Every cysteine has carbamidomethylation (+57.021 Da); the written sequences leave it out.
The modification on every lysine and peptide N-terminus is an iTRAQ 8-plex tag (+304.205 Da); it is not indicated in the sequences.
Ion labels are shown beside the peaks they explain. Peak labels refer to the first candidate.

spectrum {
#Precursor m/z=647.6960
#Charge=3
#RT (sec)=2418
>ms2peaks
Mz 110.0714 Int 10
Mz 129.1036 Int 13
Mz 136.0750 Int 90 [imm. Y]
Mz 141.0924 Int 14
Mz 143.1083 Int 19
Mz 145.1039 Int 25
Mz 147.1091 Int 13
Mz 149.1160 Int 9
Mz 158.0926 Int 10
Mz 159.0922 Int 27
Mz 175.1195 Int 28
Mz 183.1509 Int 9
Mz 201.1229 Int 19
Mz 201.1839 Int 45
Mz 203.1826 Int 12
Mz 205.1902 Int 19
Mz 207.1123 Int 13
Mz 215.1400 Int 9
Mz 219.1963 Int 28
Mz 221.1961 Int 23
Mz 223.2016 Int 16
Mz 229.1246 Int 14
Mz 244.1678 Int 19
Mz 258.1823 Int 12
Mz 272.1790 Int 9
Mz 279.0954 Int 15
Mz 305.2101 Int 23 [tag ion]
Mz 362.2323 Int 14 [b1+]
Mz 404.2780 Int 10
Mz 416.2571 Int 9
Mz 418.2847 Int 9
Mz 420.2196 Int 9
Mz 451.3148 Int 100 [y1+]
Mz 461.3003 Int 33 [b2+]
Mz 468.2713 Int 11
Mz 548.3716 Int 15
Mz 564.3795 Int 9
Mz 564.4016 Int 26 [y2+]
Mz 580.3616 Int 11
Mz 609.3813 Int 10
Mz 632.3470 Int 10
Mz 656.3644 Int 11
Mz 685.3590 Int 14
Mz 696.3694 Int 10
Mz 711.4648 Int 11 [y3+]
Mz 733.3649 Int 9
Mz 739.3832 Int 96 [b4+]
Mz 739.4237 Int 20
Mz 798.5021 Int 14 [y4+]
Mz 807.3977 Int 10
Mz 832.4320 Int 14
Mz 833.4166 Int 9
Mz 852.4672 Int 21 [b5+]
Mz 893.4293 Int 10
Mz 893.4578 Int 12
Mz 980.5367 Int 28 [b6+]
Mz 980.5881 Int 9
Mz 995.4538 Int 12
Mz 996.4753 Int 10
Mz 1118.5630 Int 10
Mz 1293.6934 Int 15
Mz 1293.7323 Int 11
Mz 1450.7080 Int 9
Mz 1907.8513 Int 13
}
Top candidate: GVYDIQYSFIK
Assignment confidence: 90%
Mods: only the fixed ones
Calculated monoisotopic mass: 1940.0869 Da
Matched intensity: 38%
Cleavages seen: 9 of 10
Species: Felis catus
Observed mass: 1940.066 Da

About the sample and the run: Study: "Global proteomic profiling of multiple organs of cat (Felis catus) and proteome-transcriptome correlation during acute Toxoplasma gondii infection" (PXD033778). The sample is from Felis catus. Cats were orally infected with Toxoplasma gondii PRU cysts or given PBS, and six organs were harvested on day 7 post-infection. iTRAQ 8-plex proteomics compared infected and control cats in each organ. Recorded for this sample: time: 7 days post-infection. The protease used was trypsin. Run on TripleTOF 5600.